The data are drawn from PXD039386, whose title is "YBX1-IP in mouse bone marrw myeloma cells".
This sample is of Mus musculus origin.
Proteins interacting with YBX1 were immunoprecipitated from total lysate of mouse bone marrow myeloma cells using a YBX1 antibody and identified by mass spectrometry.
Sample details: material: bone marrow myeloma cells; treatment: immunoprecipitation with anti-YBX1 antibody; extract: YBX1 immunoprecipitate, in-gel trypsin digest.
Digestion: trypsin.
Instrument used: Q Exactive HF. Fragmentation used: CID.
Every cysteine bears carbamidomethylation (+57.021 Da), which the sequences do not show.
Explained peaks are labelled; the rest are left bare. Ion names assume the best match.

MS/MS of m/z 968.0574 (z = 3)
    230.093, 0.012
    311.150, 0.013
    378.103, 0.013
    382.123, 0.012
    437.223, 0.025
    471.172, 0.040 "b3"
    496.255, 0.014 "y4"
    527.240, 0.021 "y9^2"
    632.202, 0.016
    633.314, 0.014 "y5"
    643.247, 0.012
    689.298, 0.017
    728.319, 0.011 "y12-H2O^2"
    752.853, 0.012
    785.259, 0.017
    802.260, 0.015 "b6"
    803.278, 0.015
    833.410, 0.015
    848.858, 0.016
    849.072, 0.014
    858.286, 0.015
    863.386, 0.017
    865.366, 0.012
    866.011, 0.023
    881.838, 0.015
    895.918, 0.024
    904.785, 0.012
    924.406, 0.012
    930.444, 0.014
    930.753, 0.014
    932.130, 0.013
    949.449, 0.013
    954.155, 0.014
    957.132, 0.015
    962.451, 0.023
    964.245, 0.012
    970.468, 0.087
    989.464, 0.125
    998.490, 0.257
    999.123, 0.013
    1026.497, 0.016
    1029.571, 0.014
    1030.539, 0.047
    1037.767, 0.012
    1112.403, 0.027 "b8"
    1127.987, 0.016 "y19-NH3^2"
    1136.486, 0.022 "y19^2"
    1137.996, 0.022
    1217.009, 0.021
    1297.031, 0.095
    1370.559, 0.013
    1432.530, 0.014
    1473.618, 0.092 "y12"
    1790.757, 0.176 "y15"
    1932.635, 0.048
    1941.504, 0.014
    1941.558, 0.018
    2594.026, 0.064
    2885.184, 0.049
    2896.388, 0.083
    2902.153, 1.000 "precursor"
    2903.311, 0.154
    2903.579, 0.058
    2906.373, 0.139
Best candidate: YFCCGNYFPGYPCYGTN[Deamidated]FHGTYR
Confidence in the match: favoured, 80%
Runners-up: something else (outside chance, 20%)
Precursor neutral mass: 2901.150 Da